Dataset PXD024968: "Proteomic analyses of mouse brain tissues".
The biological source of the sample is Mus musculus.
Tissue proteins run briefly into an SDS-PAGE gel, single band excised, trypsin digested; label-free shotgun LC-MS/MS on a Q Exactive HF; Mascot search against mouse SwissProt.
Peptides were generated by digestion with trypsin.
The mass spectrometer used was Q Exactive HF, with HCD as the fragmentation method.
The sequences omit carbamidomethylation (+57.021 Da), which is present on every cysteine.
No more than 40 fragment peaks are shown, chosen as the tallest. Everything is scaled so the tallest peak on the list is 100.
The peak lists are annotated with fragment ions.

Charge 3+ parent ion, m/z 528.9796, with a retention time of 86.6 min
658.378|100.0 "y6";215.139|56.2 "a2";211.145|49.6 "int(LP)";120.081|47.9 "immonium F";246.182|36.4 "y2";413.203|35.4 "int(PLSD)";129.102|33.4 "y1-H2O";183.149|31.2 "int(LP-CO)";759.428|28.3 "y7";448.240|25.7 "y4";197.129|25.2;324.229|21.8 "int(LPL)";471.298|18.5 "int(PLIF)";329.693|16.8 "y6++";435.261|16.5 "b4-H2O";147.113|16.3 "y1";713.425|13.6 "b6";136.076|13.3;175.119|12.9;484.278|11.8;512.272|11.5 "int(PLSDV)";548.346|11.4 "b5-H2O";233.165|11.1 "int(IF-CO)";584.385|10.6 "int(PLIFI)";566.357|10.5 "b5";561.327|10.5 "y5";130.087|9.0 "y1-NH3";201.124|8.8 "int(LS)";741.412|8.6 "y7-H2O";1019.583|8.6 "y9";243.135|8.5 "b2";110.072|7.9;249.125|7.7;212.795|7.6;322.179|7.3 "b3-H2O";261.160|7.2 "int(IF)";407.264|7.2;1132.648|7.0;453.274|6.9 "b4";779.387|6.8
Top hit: ELPLIFITPLSDVK
Assignment confidence: almost certain, 99%
Close rivals: -
Chemical formula: C76H125N15O21; Share of listed intensity explained: 86%; From protein: Titin (Ttn, A2ASS6); Residues: 13626-13639; Organism: Mus musculus; Precursor neutral mass: 1583.917 Da; Order not shown by the fragments: E1-L2, P3-L4, S11-D12